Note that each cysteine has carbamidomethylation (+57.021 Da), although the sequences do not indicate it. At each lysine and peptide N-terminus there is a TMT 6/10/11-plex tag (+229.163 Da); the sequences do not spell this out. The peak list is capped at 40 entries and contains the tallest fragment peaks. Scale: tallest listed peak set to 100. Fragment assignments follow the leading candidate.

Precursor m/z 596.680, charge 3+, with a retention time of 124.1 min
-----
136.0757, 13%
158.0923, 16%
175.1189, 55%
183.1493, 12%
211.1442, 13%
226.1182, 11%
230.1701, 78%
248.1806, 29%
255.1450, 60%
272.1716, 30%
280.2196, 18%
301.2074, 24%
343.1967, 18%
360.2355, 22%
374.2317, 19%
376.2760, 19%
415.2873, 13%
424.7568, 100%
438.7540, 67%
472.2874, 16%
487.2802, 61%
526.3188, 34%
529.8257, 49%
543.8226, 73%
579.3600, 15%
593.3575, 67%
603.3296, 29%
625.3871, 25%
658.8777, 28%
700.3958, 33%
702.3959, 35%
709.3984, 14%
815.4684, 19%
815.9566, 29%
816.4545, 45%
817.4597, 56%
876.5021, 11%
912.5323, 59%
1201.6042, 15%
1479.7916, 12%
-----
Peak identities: 175.12 -> y1+, 272.17 -> y2+, 472.29 -> y4+, 603.33 -> y5+, 702.40 -> y6+, 912.53 -> y8+, 1201.60 -> y10+, 374.23 -> b2++, 876.50 -> b3+, 438.75 -> b3++, 487.28 -> b4++, 543.82 -> b5++, 593.36 -> b6++, 658.88 -> b7++, 709.40 -> b8++, 158.09 -> y1-NH3+, 255.15 -> y2-NH3+, 700.40 -> b8-H2O++, 183.15 -> PI-CO internal, 211.14 -> PI internal, 230.17 -> intact tag
Top candidate: KCEPIVMTVPR
Probability correct: 99%
Modified residues: only the fixed ones
Theoretical neutral mass: 1787.0203 Da
Explained intensity: 59%
From protein: Coronin-1B (CORO1B, Q9BR76)
Location: 344-354
Taxon: Homo sapiens
Observed mass: 1787.018 Da
Order taken from the database: none

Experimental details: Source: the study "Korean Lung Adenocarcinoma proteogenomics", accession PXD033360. Source organism: Homo sapiens. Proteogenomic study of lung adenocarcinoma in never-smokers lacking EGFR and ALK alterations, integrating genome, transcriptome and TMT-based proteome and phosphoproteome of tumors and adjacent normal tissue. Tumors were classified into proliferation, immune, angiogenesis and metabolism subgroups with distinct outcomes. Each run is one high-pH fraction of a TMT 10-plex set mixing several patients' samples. Experimental condition: material: lung tissue; clinical group: never-smoker lung adenocarcinoma without EGFR or ALK alteration; extract: tryptic peptides, high-pH reversed-phase fraction, global proteome; fraction: 13. The peptides come from proteins digested with trypsin. MS2 spectra: HCD, acquired on Q Exactive.